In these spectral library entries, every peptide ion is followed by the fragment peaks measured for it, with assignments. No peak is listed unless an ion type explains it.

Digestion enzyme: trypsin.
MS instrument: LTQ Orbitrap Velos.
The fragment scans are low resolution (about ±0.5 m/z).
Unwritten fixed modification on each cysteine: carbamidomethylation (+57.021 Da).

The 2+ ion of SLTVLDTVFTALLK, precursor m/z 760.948
383.18	29	b4-H2O+
444.35	22	y4+
496.36	28	b5-H2O+
514.32	18	b5+
545.40	29	y5+
629.38	23	b6+
660.95	35	y12++
692.47	79	y6+
730.46	21	b7+
791.52	38	y7+
829.43	39	b8+
892.60	44	y8+
989.62	20	y9-H2O+
1007.57	100	y9+
1102.66	17	y10-H2O+
1120.65	78	y10+
1219.68	20	y11+
Conf.: confident